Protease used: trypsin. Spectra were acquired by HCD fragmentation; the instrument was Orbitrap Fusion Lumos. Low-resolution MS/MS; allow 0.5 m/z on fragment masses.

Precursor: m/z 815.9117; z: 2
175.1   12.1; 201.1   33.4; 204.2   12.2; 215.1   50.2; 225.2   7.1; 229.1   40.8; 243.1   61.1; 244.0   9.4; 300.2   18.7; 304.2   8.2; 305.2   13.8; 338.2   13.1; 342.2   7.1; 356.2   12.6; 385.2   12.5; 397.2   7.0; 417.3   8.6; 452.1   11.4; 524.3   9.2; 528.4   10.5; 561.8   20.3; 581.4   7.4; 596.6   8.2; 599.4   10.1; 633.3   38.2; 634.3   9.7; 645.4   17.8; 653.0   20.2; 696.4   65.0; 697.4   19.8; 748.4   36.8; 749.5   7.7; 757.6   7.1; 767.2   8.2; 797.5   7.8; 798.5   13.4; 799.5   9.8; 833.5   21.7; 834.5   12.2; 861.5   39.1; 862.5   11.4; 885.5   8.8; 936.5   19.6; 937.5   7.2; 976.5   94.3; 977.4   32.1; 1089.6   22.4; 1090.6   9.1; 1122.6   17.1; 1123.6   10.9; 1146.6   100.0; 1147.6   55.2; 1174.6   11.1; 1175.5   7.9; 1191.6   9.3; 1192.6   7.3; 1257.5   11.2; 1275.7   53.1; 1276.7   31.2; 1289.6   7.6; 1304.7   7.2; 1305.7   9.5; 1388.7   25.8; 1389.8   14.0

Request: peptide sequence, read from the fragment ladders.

The 2+ precursor ion, m/z 815.9117, has neutral mass 1629.809 Da.

y series (read from the C-terminus; start 19.018, water plus a proton):
y1 175.1: +156.1 = R
y2 304.2: +129.1 = E
y3 417.3: +113.1 = L/I
y5 633.3: +216.0 = a gap that may be C + L/I, or D + T, or E + S (this step gives no order)
y6 748.4: +115.1 = D
y7 861.5: +113.1 = L/I
y8 976.5: +115.0 = D
y9 1089.6: +113.1 = L/I
y10 1146.6: +57.0 = G
y11 1275.7: +129.1 = E
y12 1388.7: +113.0 = L/I
What is left from the last y ion to MH+: 242.1 = a gap that may be E + L/I, or K/Q + N (this step gives no order)

b ions read from the N-terminal end; the starting point is a proton (1.007):
b2 243.1: +242.1 = a gap that may be E + L/I, or K/Q + N (this step gives no order)
b3 356.2: +113.1 = L/I

Partial sequence: (242.1 Da)LEGLDLD(216.0 Da)LER. Leu and Ile weigh the same, so both are written L.

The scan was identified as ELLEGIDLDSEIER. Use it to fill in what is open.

Gap 242.1 -> EL (242.127)
Gap 216.0 -> SE (216.075)
The whole peptide comes to 1629.810 Da, against 1629.809 measured.

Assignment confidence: 99%
Interpreted peaks:
y1	175.1
a2	215.1
b2-H2O	225.2
b2	243.1
y2	304.2
b3-H2O	338.2
b3	356.2
y3	417.3
b5-H2O	524.3
y5	633.3
y5 iso1	634.3
y6	748.4
y6 iso1	749.5
y7	861.5
y7 iso1	862.5
y8	976.5
y8 iso1	977.4
y9	1089.6
y9 iso1	1090.6
y10	1146.6
y10 iso1	1147.6
y11	1275.7
y11 iso1	1276.7
y12	1388.7
y12 iso1	1389.8